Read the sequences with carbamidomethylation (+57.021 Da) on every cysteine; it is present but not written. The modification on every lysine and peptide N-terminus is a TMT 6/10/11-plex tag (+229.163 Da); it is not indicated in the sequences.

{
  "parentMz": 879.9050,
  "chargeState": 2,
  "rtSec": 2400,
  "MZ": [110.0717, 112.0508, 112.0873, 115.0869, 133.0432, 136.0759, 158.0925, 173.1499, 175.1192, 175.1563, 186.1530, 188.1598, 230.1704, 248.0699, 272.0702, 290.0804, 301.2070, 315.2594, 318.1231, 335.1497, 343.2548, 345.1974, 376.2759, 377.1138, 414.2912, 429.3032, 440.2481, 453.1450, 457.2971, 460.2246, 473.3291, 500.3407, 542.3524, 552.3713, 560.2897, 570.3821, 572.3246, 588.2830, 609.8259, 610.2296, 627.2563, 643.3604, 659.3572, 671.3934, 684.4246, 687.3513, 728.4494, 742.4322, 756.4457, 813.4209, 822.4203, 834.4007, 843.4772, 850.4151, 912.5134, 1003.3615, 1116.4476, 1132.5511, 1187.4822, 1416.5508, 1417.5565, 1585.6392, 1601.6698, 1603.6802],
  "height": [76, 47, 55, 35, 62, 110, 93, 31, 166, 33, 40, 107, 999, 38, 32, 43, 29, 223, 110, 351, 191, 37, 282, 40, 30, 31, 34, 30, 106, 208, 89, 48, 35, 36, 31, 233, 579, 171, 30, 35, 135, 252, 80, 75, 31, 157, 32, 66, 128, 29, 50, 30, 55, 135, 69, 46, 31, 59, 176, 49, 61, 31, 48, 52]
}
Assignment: INDALSCEYECR - 0.99
Calculated mass: 1757.7916 Da
Precursor error: +2.2 ppm
Backbone bonds with an ion: 9 of 11
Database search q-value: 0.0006
Protein: Protein FAM98B (Fam98b, Q80VD1)
Protein's organism: Mus musculus
Residues whose order the peaks leave open: C7-E8, Y9-E10
Peaks accounted for: imm R-NH3 112.0873; imm C(cam) 133.0432; imm Y 136.0759; y1-NH3 158.0925; y1 175.1192; cleaved tag 230.1704; internal-SC 248.0699; internal-CE-H2O 272.0702; internal-CE 290.0804; a1 315.2594; y2-NH3 318.1231; y2 335.1497; b1 343.2548; internal-SCE 377.1138; a2 429.3032; internal-CEY 453.1450; b2 457.2971; b3 572.3246; y4-NH3 610.2296; y4 627.2563; b4 643.3604; a5 728.4494; b5 756.4457; b6 843.4772; y7 1003.3615; y8 1116.4476; b8 1132.5511; y9 1187.4822; y11 1416.5508; y11 13C 1417.5565

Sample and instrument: Sample origin: Mus musculus. Sample details: strain: C57BL/6 background; material: tibialis anterior muscle; health: mixed: healthy and Duchenne muscular dystrophy models; multiplexed genotypes: wild type, mdx, mdx52 (3 mice each); fraction: IEF fraction 23. Digestion enzyme: trypsin. Precursors were fragmented using HCD; instrument: Q Exactive.